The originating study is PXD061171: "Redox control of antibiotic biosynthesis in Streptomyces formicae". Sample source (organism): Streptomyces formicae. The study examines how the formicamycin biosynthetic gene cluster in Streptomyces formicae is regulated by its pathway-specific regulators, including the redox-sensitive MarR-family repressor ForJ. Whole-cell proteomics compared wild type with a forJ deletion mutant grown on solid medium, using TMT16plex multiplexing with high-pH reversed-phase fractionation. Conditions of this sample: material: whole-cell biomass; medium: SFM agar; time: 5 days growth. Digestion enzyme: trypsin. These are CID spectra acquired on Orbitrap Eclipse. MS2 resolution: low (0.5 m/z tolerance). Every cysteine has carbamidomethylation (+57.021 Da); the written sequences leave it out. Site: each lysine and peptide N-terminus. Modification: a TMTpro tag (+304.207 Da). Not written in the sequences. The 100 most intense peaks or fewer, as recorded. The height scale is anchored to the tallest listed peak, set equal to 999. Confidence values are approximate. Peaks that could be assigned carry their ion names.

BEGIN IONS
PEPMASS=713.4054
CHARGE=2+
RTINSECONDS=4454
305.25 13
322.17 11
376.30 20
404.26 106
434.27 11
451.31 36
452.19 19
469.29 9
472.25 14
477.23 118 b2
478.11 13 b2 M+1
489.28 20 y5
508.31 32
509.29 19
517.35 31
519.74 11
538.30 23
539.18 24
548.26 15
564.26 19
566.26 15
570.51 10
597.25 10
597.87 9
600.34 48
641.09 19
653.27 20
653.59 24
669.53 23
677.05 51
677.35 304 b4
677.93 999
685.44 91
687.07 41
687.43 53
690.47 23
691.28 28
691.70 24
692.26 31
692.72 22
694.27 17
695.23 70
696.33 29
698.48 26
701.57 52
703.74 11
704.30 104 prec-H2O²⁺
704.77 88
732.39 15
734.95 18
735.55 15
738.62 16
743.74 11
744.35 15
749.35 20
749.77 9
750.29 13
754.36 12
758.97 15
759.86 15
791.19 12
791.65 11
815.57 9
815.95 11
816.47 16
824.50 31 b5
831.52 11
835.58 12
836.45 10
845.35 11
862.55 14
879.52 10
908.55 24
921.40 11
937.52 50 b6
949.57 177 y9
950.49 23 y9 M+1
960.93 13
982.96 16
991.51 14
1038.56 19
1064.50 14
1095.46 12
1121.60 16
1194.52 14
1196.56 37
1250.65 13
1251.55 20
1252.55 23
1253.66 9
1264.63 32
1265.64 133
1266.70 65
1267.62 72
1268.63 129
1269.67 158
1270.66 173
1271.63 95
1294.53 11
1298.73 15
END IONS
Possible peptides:
* GDSLFLTGGVR - firm
Modifications: only the fixed ones
Chemical formula: C57[13C]7H105N15[15N]2O19
Error: +1.0 ppm
Share of listed intensity explained: 19%
Cleavages seen: 4 of 10
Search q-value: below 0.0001
Protein: Transcriptional regulator, XRE family (KY5_1418c, A0A291Q4K9)
Neutral mass: 1424.796 Da
Residues the ladder does not order: G1-D2, S3-L4, T7-R11